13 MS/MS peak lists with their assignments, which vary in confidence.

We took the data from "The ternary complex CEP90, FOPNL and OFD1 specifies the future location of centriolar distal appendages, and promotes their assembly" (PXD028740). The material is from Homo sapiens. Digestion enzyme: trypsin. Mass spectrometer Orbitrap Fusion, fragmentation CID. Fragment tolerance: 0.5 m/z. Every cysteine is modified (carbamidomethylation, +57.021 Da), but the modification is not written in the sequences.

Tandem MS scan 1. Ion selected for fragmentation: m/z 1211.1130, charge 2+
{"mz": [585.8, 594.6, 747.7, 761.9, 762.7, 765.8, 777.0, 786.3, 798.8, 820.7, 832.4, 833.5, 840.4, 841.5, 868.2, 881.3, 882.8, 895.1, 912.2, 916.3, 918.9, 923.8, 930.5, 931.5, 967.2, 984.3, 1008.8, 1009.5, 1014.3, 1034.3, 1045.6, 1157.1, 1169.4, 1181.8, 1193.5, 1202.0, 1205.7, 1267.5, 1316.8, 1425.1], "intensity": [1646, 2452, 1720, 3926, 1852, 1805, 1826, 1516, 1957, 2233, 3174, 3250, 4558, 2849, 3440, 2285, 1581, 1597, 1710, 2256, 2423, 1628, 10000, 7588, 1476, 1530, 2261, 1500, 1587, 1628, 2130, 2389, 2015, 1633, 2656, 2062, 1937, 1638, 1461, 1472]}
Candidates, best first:
1. ILDPNTGEPAPVLSSPPPADVSTF	45%
Fragment ions: {"833.5": "y8", "840.4": "b8", "841.5": "b8 13C", "930.5": "y9", "931.5": "y9 13C", "1202.0": "parent-H2O(2+)", "1316.8": "y13"}

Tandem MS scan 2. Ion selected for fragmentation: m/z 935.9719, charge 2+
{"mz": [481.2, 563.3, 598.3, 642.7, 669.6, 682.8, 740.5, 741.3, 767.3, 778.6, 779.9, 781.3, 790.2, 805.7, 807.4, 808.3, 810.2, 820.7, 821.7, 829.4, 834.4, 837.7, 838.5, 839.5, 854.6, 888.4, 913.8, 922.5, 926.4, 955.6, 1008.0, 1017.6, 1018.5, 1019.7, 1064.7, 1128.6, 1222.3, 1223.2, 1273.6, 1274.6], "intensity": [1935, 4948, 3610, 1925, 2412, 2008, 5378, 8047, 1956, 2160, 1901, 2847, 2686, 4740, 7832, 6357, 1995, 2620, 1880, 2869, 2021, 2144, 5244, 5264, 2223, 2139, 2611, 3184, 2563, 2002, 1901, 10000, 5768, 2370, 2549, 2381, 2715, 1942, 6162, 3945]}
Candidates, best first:
1. VEQQLGAQPLPFPGM(ox)DK	80%
2. VEQQLGAQPLPFP(ox)GMDK	10%
Fragment ions, taking the likeliest candidate: {"563.3": "y5", "598.3": "b5", "807.4": "y7", "854.6": "b8", "1017.6": "y9", "1018.5": "y9 13C", "1064.7": "b10", "1128.6": "y10-NH3", "1273.6": "y12", "1274.6": "y12 13C"}

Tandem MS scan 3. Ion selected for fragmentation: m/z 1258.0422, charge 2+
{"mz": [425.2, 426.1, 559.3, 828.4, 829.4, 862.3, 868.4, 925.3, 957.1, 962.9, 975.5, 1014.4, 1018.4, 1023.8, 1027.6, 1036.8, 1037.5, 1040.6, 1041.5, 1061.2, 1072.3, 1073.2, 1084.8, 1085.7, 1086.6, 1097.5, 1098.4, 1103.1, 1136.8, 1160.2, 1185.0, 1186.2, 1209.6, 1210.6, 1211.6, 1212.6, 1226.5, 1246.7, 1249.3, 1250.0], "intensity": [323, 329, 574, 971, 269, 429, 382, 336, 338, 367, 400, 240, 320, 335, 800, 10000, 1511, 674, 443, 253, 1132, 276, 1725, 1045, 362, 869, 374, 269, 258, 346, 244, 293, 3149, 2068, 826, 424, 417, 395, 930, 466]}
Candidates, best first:
1. EAGDAPPDDGPPGELGPDGPDGPEEK	90%
Fragment ions: {"559.3": "y5", "828.4": "y8", "829.4": "y8 13C", "868.4": "b9", "925.3": "b10", "1036.8": "y21(2+)", "1040.6": "y10", "1041.5": "y10 13C", "1072.3": "y22(2+)", "1097.5": "y11", "1098.4": "y11 13C", "1210.6": "y12", "1211.6": "y12 13C", "1249.3": "parent-H2O(2+)"}

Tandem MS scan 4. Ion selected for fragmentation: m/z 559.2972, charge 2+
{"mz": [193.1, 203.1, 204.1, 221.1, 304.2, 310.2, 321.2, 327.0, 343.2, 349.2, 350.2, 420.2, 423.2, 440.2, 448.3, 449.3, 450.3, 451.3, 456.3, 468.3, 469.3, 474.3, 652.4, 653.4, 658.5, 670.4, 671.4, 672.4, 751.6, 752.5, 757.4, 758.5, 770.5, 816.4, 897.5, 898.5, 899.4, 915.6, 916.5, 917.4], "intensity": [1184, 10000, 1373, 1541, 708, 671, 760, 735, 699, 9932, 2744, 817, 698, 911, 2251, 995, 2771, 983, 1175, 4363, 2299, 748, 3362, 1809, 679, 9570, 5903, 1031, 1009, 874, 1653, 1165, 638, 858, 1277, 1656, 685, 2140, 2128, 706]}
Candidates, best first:
1. GYQVPVLGTPS	99%
Fragment ions: {"193.1": "a2", "203.1": "y2", "221.1": "b2", "304.2": "y3", "321.2": "a3", "343.2": "y4-H2O", "349.2": "b3", "350.2": "b3 13C", "420.2": "a4", "448.3": "b4", "456.3": "y5-H2O", "474.3": "y5", "670.4": "y7", "751.6": "y8-H2O", "757.4": "b7", "897.5": "y9 or b9-H2O", "898.5": "b9-NH3", "899.4": "b9-NH3 13C", "915.6": "b9"}

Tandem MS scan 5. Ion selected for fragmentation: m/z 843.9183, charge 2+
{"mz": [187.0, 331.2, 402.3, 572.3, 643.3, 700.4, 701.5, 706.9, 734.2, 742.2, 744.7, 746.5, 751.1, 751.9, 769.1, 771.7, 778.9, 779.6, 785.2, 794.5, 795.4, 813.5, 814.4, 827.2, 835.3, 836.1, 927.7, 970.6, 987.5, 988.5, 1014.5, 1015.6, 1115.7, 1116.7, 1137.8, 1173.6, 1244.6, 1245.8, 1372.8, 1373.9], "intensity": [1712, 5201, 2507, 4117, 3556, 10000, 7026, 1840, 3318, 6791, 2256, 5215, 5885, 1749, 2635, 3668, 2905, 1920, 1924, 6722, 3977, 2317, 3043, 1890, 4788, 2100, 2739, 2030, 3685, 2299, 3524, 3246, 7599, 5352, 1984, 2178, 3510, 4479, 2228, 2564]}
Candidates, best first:
1. SVQQETSNLGPGSAPSK	99%
Fragment ions: {"187.0": "b2", "331.2": "y3", "402.3": "y4", "572.3": "b5", "643.3": "y7", "700.4": "y8", "751.1": "y15(2+)", "813.5": "y9", "835.3": "parent-H2O(2+)", "927.7": "y10", "970.6": "b9-NH3", "987.5": "b9", "988.5": "b9 13C", "1014.5": "y11", "1115.7": "y12", "1116.7": "y12 13C", "1244.6": "y13", "1372.8": "y14"}

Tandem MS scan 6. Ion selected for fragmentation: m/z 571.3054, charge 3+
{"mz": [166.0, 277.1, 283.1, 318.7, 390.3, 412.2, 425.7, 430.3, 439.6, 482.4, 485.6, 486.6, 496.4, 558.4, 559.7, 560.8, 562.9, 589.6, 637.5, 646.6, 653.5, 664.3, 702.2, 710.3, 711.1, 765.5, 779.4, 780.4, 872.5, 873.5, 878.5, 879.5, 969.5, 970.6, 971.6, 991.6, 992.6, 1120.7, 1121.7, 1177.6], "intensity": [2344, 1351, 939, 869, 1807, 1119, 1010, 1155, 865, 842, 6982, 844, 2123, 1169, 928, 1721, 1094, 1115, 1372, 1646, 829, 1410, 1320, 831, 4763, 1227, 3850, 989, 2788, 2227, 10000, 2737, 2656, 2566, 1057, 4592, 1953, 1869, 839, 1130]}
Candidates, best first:
1. AANAGVTASPPTDLIWK	45%
Fragment ions: {"485.6": "y8(2+)", "664.3": "y12(2+)", "872.5": "y7", "969.5": "y8"}

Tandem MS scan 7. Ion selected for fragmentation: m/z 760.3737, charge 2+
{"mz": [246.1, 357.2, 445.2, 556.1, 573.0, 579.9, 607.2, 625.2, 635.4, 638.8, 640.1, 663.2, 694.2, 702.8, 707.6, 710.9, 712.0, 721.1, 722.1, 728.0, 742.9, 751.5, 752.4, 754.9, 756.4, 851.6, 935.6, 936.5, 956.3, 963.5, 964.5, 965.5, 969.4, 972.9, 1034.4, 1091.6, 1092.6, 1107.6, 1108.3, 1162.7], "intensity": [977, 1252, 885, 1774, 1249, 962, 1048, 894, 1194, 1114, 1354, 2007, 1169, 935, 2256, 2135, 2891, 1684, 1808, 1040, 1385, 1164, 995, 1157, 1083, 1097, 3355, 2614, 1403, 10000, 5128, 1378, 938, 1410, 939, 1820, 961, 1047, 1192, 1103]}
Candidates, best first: unknown

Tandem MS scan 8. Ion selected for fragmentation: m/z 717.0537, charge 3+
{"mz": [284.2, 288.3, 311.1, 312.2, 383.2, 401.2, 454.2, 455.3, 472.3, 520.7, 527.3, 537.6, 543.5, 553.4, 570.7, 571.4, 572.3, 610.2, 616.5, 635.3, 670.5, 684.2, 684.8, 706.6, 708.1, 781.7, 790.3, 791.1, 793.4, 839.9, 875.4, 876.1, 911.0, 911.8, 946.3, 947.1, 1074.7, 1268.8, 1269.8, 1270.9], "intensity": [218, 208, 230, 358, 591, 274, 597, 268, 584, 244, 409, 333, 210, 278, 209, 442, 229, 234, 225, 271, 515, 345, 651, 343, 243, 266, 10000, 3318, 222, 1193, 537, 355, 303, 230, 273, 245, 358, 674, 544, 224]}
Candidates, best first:
1. EEAAAVPAAAPDDLALLKN(deam)LR	80%
Fragment ions: {"288.3": "y2", "312.2": "b3-H2O", "383.2": "b4-H2O", "401.2": "b4", "454.2": "b5-H2O", "472.3": "b5", "571.4": "b6", "670.5": "y12(2+)", "790.3": "y15(2+)", "839.9": "y16(2+)", "946.3": "y19(2+)", "1268.8": "y11", "1269.8": "y11 13C"}

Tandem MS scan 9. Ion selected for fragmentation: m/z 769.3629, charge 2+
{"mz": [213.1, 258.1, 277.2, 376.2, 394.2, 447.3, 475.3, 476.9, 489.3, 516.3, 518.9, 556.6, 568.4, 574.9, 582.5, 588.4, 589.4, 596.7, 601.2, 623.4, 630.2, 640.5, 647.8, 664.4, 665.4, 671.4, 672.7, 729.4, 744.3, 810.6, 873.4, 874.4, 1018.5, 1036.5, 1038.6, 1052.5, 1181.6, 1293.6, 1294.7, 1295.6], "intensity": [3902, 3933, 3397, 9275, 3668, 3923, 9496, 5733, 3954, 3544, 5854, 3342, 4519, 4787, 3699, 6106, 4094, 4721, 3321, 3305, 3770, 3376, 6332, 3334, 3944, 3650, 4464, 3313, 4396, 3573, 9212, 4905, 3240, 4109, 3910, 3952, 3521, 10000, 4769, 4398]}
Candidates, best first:
1. MQQQLDEYQELL	75%
Fragment ions: {"516.3": "b4", "665.4": "y5", "744.3": "b6", "873.4": "b7", "874.4": "b7 13C", "1018.5": "b8-H2O", "1036.5": "b8", "1293.6": "b10", "1294.7": "b10 13C"}

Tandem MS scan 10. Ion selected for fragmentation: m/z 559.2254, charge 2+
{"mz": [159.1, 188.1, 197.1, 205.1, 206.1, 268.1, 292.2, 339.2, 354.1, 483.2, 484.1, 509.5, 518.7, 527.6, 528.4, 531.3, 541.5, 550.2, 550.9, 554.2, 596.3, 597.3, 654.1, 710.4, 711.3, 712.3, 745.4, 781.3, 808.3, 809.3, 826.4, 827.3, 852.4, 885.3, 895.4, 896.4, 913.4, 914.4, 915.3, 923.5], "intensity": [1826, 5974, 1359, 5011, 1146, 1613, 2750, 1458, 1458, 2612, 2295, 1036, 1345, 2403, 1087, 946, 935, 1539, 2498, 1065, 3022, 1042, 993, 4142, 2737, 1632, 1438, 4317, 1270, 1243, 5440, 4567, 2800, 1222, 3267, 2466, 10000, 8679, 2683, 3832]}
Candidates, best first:
1. SHEELDDSW	99%
Fragment ions: {"159.1": "Imm-W", "197.1": "a2", "205.1": "y1", "292.2": "y2", "354.1": "b3", "483.2": "b4", "550.2": "parent-H2O(2+)", "596.3": "b5", "597.3": "b5 13C", "711.3": "b6", "712.3": "b6 13C", "808.3": "b7-H2O", "826.4": "b7", "895.4": "b8-H2O", "913.4": "b8"}

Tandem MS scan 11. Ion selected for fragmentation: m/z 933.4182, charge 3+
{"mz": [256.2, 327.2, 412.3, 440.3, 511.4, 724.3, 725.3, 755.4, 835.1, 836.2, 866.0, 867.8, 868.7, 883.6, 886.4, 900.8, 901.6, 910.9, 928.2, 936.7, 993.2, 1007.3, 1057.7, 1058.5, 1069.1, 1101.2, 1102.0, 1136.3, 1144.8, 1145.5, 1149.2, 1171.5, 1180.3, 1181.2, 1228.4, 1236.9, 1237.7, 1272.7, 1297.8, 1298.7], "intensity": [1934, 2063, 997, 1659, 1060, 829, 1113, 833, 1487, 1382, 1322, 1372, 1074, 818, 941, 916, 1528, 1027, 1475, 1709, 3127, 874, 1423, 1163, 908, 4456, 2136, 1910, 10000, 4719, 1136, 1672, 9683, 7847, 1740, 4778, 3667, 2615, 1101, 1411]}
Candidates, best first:
1. AALALASSENSSSTPEECEEM(ox)SEKPK	90%
Fragment ions: {"256.2": "b3", "327.2": "b4", "412.3": "a5", "440.3": "b5", "511.4": "b6", "886.4": "y24(3+)", "993.2": "y17(2+)", "1057.7": "y18(2+)", "1101.2": "y19(2+)", "1144.8": "y20(2+)", "1180.3": "y21(2+)", "1236.9": "y22(2+)"}

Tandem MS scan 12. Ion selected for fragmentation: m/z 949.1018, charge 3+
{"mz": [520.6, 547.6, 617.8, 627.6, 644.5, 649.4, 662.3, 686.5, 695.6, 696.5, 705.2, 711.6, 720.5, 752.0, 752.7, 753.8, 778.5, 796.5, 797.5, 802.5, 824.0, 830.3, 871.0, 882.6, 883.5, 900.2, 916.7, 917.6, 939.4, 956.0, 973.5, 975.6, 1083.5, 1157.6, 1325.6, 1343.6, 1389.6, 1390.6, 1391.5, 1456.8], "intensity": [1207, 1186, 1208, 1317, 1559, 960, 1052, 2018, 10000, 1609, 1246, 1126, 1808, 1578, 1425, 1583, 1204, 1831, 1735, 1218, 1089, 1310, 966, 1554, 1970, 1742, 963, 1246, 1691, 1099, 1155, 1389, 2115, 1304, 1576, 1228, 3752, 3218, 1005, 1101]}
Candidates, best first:
1. SPLDPDSGLLSCTLPN(deam)GFGGQSGPEGER	85%
Fragment ions: {"644.5": "y6", "686.5": "y14-H2O(2+)", "695.6": "y14(2+)", "752.0": "y15(2+)", "802.5": "y16(2+)", "882.6": "y17(2+) or b9", "916.7": "y9", "973.5": "y10", "1325.6": "b13-H2O", "1343.6": "b13", "1389.6": "y14", "1390.6": "y14 13C", "1456.8": "b14"}

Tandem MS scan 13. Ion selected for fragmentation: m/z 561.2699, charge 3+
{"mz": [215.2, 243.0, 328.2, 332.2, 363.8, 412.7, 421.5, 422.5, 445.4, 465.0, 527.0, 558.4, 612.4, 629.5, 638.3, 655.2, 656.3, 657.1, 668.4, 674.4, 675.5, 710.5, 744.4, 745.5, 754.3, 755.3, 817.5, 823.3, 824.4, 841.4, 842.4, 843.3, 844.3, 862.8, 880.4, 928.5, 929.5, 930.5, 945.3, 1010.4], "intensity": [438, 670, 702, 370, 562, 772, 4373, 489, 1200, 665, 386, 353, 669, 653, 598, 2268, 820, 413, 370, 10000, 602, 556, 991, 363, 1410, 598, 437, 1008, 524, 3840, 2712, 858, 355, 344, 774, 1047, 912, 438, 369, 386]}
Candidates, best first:
1. CHQNDVSPDALIANK	99%
Fragment ions: {"328.2": "b5(2+)", "332.2": "y3", "363.8": "y7-H2O(2+)", "421.5": "y8(2+) or b7(2+)", "445.4": "y4", "465.0": "y9(2+)", "558.4": "y5", "612.4": "y6-NH3", "629.5": "y6", "655.2": "b5", "656.3": "b5 13C", "744.4": "y7", "745.5": "y7 13C", "754.3": "b6", "755.3": "b6 13C", "823.3": "b7-H2O", "824.4": "b7-H2O 13C", "841.4": "y8 or b7", "928.5": "y9"}